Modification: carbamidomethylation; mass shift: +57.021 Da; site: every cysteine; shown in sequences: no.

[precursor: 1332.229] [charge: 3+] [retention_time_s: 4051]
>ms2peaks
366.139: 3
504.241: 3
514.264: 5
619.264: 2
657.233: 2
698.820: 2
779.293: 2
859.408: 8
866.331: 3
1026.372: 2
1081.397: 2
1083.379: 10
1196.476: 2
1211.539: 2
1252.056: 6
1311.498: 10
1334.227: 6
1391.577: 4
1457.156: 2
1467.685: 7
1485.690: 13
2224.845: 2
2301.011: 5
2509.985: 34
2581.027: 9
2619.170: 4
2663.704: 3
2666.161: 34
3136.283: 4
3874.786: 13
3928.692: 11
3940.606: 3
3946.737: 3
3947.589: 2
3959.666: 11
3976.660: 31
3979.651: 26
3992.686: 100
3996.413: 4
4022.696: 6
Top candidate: APPFTPTM(+15.99)PEEVTAPTSSDTSSATTYDLGCSCDNENK
Match confidence: 90%
Other contenders: nothing close
PTMs: oxidation on M8; Bond coverage: 13 of 36; Precursor neutral mass: 3993.665 Da; Order not fixed by the main ion series: A1-T5, P6-M8, P9-T13, P15-S17, S18-Y26, N34-K37
Fragment ions: 504.24 [y4], 619.26 [y5], 779.29 [y6], 866.33 [y7], 1026.37 [y8], 1083.38 [y9], 1196.48 [y10], 1311.50 [y11], 2224.85 [y20], 2509.99 [y23], 2581.03 [y24], 3136.28 [y29], 514.26 [b5], 859.41 [b8], 1485.69 [b14], 1467.69 [b14-H2O], 2301.01 [b23-H2O], 2666.16 [b26-H2O]

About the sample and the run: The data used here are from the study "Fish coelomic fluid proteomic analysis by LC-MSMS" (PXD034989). The proteins were cleaved with trypsin. MS instrument: timsTOF Pro.